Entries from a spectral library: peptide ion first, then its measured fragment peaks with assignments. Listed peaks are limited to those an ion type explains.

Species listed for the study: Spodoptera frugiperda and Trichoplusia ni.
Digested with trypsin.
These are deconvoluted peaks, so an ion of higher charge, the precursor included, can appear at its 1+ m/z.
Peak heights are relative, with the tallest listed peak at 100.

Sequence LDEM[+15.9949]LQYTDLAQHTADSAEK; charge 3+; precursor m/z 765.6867
<peaks>
• 110.072/60 immonium H
• 129.102/75 y_1-H2O
• 130.086/53 y_1-NH3
• 136.076/83 immonium Y
• 147.113/96 y_1
• 157.134/27 int LA-CO
• 185.128/25 int LA
• 201.123/61 a_2
• 209.103/76 y_4-NH3++
• 217.082/19 int TD
• 229.118/96 b_2
• 242.150/53 int LQ
• 245.077/25 int DE
• 258.145/34 y_2-H2O
• 259.075/54 int EM[+15.9949]-H2O
• 276.154/34 y_2
• 277.085/58 int EM[+15.9949]
• 313.187/30 int LAQ
• 330.167/21 a_3
• 340.151/13 b_3-H2O
• 347.195/14 y_3
• 358.162/55 b_3
• 362.134/10 int YTD-H2O
• 374.103/16 int DEM[+15.9949]-H2O
• 380.147/18 int YTD
• 389.187/26 int M[+15.9949]LQ
• 392.112/63 int DEM[+15.9949]
• 425.178/11 int HTAD
• 434.224/83 y_4
• 487.184/13 b_4-H2O
• 505.197/45 b_4
• 529.254/13 y_10++
• 549.252/18 y_5
• 618.280/11 b_5
• 620.287/41 y_6
• 643.310/10 y_12++
• 682.339/10 b_6-CH4SO
• 721.336/66 y_7
• 830.386/17 y_15-H2O++
• 840.383/22 y_8-H2O
• 858.397/23 y_8
• 968.436/27 y_9-H2O
• 969.429/35 y_9-NH3
• 986.453/30 y_9
• 1039.489/12 y_10-H2O
• 1057.492/67 y_10
• 1170.574/61 y_11
• 1285.605/24 y_12
• 1368.632/16 y_13-H2O
• 1386.649/79 y_13
• 1549.710/100 y_14
• 1660.751/57 y_15-NH3
• 1677.772/14 y_15
• 1790.852/28 y_16
</peaks>
Probability: 0.99

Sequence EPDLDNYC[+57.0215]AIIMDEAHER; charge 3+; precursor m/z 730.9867
<peaks>
• 110.072/32 immonium H
• 133.043/15 immonium C(cam)
• 136.076/39 immonium Y
• 157.134/19 int AI-CO
• 158.092/6 y_1-NH3
• 175.119/29 y_1
• 185.129/12 int AI
• 199.108/6 a_2
• 199.181/9 int II-CO
• 201.124/33 int DL-CO
• 204.080/5 int C[+57.0215]A-CO
• 209.092/52 b_2-H2O
• 213.088/4 int PD
• 227.101/5 b_2
• 227.176/6 int II
• 229.118/13 int DL
• 230.077/15 int DN
• 232.075/10 int C[+57.0215]A
• 304.163/12 y_2
• 324.120/44 b_3-H2O
• 344.145/6 int DLD
• 345.159/12 int C[+57.0215]AI
• 393.139/6 int DNY
• 395.139/7 int YC[+57.0215]A
• 424.192/4 y_3-NH3
• 437.204/8 b_4-H2O
• 438.144/5 int NYC[+57.0215]
• 441.216/6 y_3
• 512.259/21 y_4
• 552.229/8 b_5-H2O
• 623.286/4 y_5-H2O
• 641.301/44 y_5
• 666.275/4 b_6-H2O
• 756.328/45 y_6
• 829.334/17 b_7-H2O
• 887.367/88 y_7
• 1000.452/100 y_8
• 1113.537/32 y_9
• 1184.573/27 y_10
• 1344.610/16 y_11
</peaks>
Probability: 0.99

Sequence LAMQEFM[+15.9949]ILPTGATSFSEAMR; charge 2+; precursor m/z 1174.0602
<peaks>
• 120.081/2 immonium F
• 157.134/1 a_2
• 175.119/6 y_1
• 185.129/3 b_2
• 203.085/1 int AM
• 258.109/5 int QE
• 260.106/7 int MQ
• 295.112/4 int FM[+15.9949]
• 306.158/2 y_2
• 316.169/1 b_3
• 331.143/2 int AMQ
• 374.211/2 int M[+15.9949]IL
• 377.196/6 y_3
• 389.148/4 int MQE
• 405.177/3 int QEF
• 406.141/5 int EFM[+15.9949]-H2O
• 408.195/5 int FM[+15.9949]I
• 424.154/4 int EFM[+15.9949]
• 444.229/1 b_4
• 460.185/2 int AMQE
• 506.240/1 y_4
• 537.238/3 int EFM[+15.9949]I
• 552.212/2 int QEFM[+15.9949]
• 555.254/2 b_5-H2O
• 573.271/3 b_5
• 593.269/3 y_5
• 720.341/3 b_6
• 740.338/2 y_6
• 803.374/3 b_7-CH4SO
• 827.371/4 y_7
• 839.376/1 a_7
• 867.371/6 b_7
• 916.461/2 b_8-CH4SO
• 928.420/4 y_8
• 980.458/3 b_8
• 999.463/2 y_9
• 1029.548/1 b_9-CH4SO
• 1056.473/5 y_10
• 1157.526/4 y_11
• 1236.565/8 y_12-H2O
• 1254.578/100 y_12
• 1367.662/30 y_13
• 1480.744/12 y_14
• 1563.781/8 y_15-CH4SO
• 1627.794/1 y_15
• 1710.853/8 y_16-CH4SO
• 1774.848/2 y_16
• 1839.905/1 y_17-CH4SO
</peaks>
Probability: 0.99

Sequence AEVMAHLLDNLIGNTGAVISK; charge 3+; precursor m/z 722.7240
<peaks>
• 110.072/81 immonium H
• 129.103/78 y_1-H2O
• 130.086/55 y_1-NH3
• 147.113/86 y_1
• 173.093/24 a_2
• 201.087/42 b_2
• 215.139/13 y_4-NH3++
• 228.135/27 int GAV
• 234.145/37 y_2
• 347.229/33 y_3
• 446.296/8 y_4
• 574.357/15 y_6
• 639.293/25 b_6
• 752.375/32 b_7
• 829.444/16 y_9-NH3
• 846.466/100 y_9
• 865.460/7 b_8
• 980.489/28 b_9
• 1094.532/78 b_10
• 1207.614/54 b_11
</peaks>
Probability: 0.99

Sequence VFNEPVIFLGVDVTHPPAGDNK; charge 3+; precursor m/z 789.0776
<peaks>
• 110.072/17 immonium H
• 120.081/63 immonium F
• 129.102/16 y_1-H2O
• 130.086/26 y_1-NH3
• 147.113/12 y_1
• 219.149/47 a_2
• 244.093/21 int AGD
• 247.144/24 b_2
• 261.157/24 y_2
• 270.179/11 int LGV
• 310.213/26 int PVI
• 341.146/14 int NEP
• 361.188/22 b_3
• 391.159/7 int FNE
• 457.283/14 int PVIF
• 570.254/10 b_5-NH3
• 601.291/9 y_6
• 681.329/10 y_7-NH3
• 698.347/100 y_7
• 835.409/10 y_8
• 1035.521/7 y_10
• 1150.548/16 y_11
• 1249.620/7 y_12
• 1306.639/36 y_13
• 1419.714/12 y_14
• 1566.784/11 y_15
</peaks>
Probability: 0.99